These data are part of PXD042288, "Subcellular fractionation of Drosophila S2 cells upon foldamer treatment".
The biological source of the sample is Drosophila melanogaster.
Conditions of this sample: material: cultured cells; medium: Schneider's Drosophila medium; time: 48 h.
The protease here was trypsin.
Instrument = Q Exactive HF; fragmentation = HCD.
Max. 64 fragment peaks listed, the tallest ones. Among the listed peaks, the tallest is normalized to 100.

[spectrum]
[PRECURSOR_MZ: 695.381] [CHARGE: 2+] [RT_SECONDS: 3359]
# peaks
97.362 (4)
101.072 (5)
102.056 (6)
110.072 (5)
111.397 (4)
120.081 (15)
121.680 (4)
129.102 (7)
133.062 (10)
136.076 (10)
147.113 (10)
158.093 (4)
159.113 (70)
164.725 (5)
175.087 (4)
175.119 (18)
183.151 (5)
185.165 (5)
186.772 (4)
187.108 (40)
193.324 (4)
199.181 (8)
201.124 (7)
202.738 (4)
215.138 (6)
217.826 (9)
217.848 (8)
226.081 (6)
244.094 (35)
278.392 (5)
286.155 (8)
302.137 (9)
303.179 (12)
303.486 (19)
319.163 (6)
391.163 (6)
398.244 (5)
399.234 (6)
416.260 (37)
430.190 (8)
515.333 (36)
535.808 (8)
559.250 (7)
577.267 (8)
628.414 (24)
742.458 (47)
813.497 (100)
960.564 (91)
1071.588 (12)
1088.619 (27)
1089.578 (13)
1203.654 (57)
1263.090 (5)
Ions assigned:
175.119 y1 +R
303.179 y2 +Q
416.260 y3 +L
515.333 y4 +V
628.414 y5 +L
742.458 y6 +N
813.497 y7 +A
960.564 y8 +F
1088.619 y9 +Q
1203.654 y10 +D
187.108 b2 +SV
302.137 b3 +D
430.190 b4 +Q
577.267 b5 +F
158.093 y1-NH3
286.155 y2-NH3
399.234 y3-NH3
1071.588 y9-NH3
559.250 b5-H2O
159.113 a2
244.094 DQ internal
391.163 DQF internal
398.244 ANLV internal
101.072 Imm-Q
120.081 Imm-F
Leading candidate: SVDQFANLVLQR, 0.99
PTMs: none
Cleavages seen: 10 of 11
Stretches of unproven order: S1-V2